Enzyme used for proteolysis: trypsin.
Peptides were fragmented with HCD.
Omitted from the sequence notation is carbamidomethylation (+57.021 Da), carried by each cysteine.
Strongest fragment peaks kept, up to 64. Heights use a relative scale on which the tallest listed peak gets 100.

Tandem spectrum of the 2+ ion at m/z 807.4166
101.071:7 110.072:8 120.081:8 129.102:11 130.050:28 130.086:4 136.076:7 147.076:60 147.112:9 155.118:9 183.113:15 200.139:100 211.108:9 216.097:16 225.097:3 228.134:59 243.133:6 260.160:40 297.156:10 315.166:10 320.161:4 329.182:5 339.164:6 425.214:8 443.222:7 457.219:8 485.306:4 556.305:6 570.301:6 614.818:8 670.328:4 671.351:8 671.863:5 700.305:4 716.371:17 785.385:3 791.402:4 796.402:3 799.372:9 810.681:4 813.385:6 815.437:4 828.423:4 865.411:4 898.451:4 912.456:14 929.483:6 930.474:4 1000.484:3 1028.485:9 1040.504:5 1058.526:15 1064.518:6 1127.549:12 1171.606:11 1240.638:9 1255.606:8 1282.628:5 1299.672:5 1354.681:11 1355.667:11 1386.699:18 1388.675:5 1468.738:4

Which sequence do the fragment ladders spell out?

The precursor has m/z 807.4166 and charge 2+, which gives a neutral mass of 1612.819 Da.

In the y series, reading runs from the C-terminus and begins at water plus a proton (19.018):
y1 147.076: +128.058 = Q
y2 260.160: +113.084 = L/I
y ion 716.371: +456.211 = a gap of unknown composition
y ion 815.437: +99.066 = V
y ion 929.483: +114.046 = N
y ion 1058.526: +129.043 = E
y ion 1171.606: +113.080 = L/I
y ion 1299.672: +128.066 = Q
y ion 1386.699: +87.027 = S
Going from the last y ion to the whole peptide (MH+): 227.13 = a gap that fits A + R, or L/I + N, or Q + V (order open)

b ladder, read from the N-terminal end, beginning with a proton (1.007):
b2 228.134: +227.127 = a gap that fits A + R, or L/I + N, or Q + V (order open)
b3 315.166: +87.032 = S
b4 443.222: +128.056 = Q
b5 556.305: +113.083 = L/I
b ion 1255.606: +699.301 = a gap of unknown composition
b ion 1354.681: +99.075 = V
MH+ minus water minus the last b ion: 241.13 = a gap that fits L/I + Q (order open)

Joining the ladders at b 1255.606 and y 716.371: 357.14 = a gap of unknown composition

From these steps alone: [227.127 Da]SQLENV[357.14 Da]VLQ. Leu and Ile weigh the same, so both are written L.

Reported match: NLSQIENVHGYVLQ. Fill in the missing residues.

227.127 Da is NL, whose residues add up to 227.127.
357.14 Da is HGY, whose residues add up to 357.144.
The whole peptide comes to 1612.821 Da, against 1612.819 measured.

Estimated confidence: 0.99
Assignments: Imm-Q = 101.07 | Imm-H = 110.07 | y1-NH3 = 130.05 | Imm-Y = 136.08 | y1 = 147.08 | a2 = 200.14 | b2-NH3 = 211.11 | internal SQ = 216.10 | b2 = 228.13 | y2-NH3 = 243.13 | y2 = 260.16 | b3-H2O = 297.16 | b3 = 315.17 | internal GYV = 320.16 | internal LSQ = 329.18 | b4-H2O = 425.21 | b4 = 443.22 | internal VHGY = 457.22 | b5 = 556.31 | y6 = 716.37 | y7 = 815.44 | y8-NH3 = 912.46 | y8 = 929.48 | y9 = 1058.53 | y10 = 1171.61 | b11 = 1255.61 | y11 = 1299.67 | b12 = 1354.68 | y12 = 1386.70